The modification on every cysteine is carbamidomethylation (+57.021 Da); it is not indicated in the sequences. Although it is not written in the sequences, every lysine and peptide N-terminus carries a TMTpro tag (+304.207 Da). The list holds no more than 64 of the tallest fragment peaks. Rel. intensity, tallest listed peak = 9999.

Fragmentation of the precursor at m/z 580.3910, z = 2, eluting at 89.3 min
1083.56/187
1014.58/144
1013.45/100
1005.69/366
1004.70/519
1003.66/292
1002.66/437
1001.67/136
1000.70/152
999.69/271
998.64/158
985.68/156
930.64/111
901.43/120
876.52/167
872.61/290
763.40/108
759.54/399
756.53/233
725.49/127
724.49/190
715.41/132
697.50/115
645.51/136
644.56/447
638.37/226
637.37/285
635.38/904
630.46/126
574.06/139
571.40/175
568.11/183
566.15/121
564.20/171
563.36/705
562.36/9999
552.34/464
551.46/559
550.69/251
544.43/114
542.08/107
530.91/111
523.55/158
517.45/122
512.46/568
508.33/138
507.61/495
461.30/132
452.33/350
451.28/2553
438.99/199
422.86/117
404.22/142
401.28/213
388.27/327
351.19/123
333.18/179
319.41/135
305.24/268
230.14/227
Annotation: 401.28 y3, 512.46 y4-H2O, 756.53 y6, 759.54 b4, 872.61 b5
Rank 1: VLLEILR
Confidence in the match: medium, 70%
Alternative assignments: VLLELLR [very low, 15%]; none of these [very low, 15%]
Measured neutral mass: 1158.767 Da

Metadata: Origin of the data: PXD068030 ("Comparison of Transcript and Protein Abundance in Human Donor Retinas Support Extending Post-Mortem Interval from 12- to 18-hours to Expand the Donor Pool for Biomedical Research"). Organism: Homo sapiens. The sample: material: retina (macular punch inferior to fovea); mixed in multiplex: post-mortem interval 12 h and 18 h, 7 donors; fraction: high pH fraction 34% acetonitrile. Cleavage enzyme: trypsin. Fragmentation: CID; instrument: Orbitrap Eclipse. Fragment masses are of low resolution, good to about 0.5 m/z.